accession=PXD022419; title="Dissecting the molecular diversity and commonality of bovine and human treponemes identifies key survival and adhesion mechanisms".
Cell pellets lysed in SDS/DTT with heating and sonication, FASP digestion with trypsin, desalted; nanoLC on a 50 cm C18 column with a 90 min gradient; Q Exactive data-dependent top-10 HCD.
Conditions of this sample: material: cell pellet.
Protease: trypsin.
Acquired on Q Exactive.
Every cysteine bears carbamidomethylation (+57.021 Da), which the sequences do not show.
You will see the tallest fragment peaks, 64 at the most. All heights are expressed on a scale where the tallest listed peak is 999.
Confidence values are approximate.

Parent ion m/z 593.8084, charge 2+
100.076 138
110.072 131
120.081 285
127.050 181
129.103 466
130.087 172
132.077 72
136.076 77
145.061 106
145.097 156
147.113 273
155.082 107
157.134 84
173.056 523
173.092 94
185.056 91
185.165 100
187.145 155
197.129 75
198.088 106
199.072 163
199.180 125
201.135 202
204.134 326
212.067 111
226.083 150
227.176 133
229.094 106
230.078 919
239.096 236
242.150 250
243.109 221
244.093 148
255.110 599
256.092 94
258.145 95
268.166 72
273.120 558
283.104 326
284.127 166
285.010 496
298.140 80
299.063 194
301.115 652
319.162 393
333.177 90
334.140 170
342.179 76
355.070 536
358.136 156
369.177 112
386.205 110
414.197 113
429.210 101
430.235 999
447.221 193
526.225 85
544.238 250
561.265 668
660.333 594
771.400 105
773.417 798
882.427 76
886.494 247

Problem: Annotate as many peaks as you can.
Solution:
mz,ion
129.103,y1-H2O
130.087,y1-NH3
145.061,a2
147.113,y1
173.056,b2
199.180,internal IL-CO
204.134,y2
212.067,b3-H2O
227.176,internal IL
230.078,b3
242.150,internal GAI
243.109,internal NQ
244.093,internal QD
273.120,a4
283.104,b4-H2O
301.115,b4
319.162,y3
342.179,internal VNQ
358.136,internal NQD
386.205,a5
414.197,b5
429.210,y4-H2O
447.221,y4
544.238,y5-NH3
561.265,y5
660.333,y6
773.417,y7
886.494,y8

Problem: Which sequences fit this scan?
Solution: GDGAILVNQDGK
ID confidence: 99%

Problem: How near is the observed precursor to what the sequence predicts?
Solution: Error +2.8 ppm vs. calculated m/z 593.8068.